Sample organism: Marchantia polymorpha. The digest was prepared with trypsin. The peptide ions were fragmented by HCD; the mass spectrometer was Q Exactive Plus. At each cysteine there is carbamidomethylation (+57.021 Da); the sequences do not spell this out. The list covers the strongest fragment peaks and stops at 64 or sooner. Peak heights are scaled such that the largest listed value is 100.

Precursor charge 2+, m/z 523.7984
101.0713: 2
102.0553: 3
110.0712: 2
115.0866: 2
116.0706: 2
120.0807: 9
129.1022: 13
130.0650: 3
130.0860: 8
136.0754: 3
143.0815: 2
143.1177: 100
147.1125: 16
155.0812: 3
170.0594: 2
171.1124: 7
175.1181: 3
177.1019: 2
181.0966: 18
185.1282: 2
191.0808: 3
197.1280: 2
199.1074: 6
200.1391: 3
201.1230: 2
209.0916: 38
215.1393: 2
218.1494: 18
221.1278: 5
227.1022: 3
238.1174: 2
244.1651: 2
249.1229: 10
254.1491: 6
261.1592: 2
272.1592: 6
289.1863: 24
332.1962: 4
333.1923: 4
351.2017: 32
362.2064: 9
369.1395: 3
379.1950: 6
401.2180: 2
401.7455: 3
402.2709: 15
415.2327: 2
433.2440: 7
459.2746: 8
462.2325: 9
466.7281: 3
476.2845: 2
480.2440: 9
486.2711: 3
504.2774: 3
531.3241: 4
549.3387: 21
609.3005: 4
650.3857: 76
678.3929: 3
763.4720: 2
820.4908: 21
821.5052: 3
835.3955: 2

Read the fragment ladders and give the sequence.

Given a precursor m/z of 523.7984 and a charge of 2+, the neutral mass equals 1045.582 Da.

y ions read from the C-terminal end; the starting point is water plus a proton (19.018):
y1 147.1125: +128.0947 = K
y2 218.1494: +71.0369 = A
y3 289.1863: +71.0369 = A
y4 402.2709: +113.0846 = L/I
y5 549.3387: +147.0678 = F
y6 650.3857: +101.0470 = T
y7 763.4720: +113.0863 = L/I
y8 820.4908: +57.0188 = G
The whole peptide (MH+) lies 226.10 above the last y ion, matching maybe E + P; order not shown

Together the steps give {226.10}GLTFLAAK, with each open stretch written as its mass. Read L as L or I.

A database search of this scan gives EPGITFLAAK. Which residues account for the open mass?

EP weighs 226.095, for the gap of 226.10.
Its calculated mass is 1045.581 Da, and the precursor gives 1045.582.

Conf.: 99%
Annotated peaks:
102.0553 → a1
115.0866 → internal AA-28
120.0807 → imm(F)
129.1022 → y1-18
130.0860 → y1-17
143.0815 → internal AA
143.1177 → internal GI-28
147.1125 → y1
155.0812 → internal PG
171.1124 → internal GI
185.1282 → internal LA
197.1280 → internal IT-18
199.1074 → a2
200.1391 → y2-18
201.1230 → y2-17
209.0916 → b2-18
215.1393 → internal IT
218.1494 → y2
221.1278 → internal TF-28
227.1022 → b2
249.1229 → internal TF
261.1592 → internal FL
272.1592 → y3-17
289.1863 → y3
332.1962 → internal FLA
362.2064 → internal ITF
379.1950 → b4-18
401.7455 → y8-18(2+)
402.2709 → y4
433.2440 → internal TFLA
459.2746 → y9(2+)
480.2440 → b5-18
549.3387 → y5
650.3857 → y6
763.4720 → y7
820.4908 → y8